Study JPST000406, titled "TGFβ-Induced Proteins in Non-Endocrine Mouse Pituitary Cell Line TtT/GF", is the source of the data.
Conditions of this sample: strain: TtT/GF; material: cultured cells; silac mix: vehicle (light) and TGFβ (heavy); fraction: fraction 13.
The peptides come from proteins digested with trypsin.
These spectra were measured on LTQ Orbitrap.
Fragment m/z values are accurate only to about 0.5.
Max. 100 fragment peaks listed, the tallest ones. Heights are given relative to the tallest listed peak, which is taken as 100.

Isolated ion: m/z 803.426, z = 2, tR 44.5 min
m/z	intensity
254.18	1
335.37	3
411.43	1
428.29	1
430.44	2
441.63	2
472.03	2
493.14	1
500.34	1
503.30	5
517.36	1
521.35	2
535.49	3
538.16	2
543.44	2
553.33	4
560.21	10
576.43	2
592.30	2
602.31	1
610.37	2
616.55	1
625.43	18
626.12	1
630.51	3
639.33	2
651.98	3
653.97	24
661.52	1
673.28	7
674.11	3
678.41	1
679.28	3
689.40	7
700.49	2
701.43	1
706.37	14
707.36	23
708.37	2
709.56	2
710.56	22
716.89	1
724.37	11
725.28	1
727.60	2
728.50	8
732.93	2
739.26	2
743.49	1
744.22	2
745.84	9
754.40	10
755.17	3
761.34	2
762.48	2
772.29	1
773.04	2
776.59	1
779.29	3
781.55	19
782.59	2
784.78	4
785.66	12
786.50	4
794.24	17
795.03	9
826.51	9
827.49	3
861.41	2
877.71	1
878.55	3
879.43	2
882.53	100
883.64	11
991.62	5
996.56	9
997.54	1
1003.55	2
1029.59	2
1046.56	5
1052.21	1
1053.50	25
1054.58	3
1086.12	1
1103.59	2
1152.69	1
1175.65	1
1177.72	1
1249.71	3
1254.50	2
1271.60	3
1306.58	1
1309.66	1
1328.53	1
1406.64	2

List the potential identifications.
GELGPVGNPGPAGPAGPR(+6.02) (99%)

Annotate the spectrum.
882.53 y10, 1053.50 y12, 653.97 y15++, 707.36 b8-NH3, 710.56 y16++, 625.43 y14++, 794.24 p-H2O++, 706.37 b8-H2O, 724.37 b8, 883.64 y10 iso1, 560.21 y6, 996.56 y11, 728.50 y8, 1046.56 b12, 503.30 y5, 553.33 b6, 1054.58 y12 iso1, 1249.71 y14, 878.55 b10, 1271.60 b15, 335.37 y3, 1103.59 b13, 708.37 b8-NH3 iso1, 1029.59 b12-NH3, 861.41 b10-NH3, 879.43 b10 iso1, 725.28 b8 iso1, 997.54 y11 iso1

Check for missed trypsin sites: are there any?
Zero missed sites.

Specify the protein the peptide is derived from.
Collagen alpha-2(I) chain (Col1a2, Q01149), residues 271 to 288.

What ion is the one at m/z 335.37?
The peak at m/z 335.37 comes from y3, that is, the last 3 residues (GPR), charge 1+.

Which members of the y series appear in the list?
y3, y5, y6, y8, y10, y11, y12, y14, y15 and y16.